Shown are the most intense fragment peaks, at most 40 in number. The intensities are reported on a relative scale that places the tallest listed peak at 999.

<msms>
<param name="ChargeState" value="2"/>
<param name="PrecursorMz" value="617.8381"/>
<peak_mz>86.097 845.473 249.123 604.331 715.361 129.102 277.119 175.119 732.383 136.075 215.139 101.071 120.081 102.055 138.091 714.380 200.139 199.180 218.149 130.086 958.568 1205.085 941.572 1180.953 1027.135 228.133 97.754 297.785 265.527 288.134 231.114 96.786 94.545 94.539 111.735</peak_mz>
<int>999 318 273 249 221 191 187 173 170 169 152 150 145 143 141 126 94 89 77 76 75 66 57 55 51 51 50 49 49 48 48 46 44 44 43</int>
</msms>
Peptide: EFIIQSGIEAK
Estimated confidence: 99%
Mods: none
Chemical formula: C56H91N13O18
Calculated mass: 1233.6605 Da
Mass error: +0.9 ppm
Share of listed intensity explained: 71%
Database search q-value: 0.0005
Source protein: Outer membrane protein OmpA (SAMN05444388_10515, A0A1M5NJH2)
Residues: 659-669
Species: Flavobacterium johnsoniae
Precursor neutral mass: 1233.662 Da
Order not shown by the fragments: E1-F2, S6-E9, A10-K11
Labelled peaks:
mz,ion
86.10,L/I immonium
101.07,Q immonium
102.06,a1
120.08,F immonium
129.10,y1-H2O
130.09,y1-NH3
200.14,y2-H2O
218.15,y2
249.12,a2
277.12,b2
604.33,y6
714.38,y7-H2O
715.36,y7-NH3
732.38,y7
845.47,y8
958.57,y9

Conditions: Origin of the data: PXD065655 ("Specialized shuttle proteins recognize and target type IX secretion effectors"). The sample was sourced from Flavobacterium johnsoniae. Sample conditions: strain: CJ1827 (streptomycin-resistant derivative of ATCC 17061); material: cell lysate; medium: Casitone Yeast Extract (CYE); extract: anti-GFP co-immunoprecipitation after DSSO cross-linking. Digestion: trypsin. The data come from Q Exactive Plus. Fragments with a clear isotope pattern were recalculated as singly charged ions.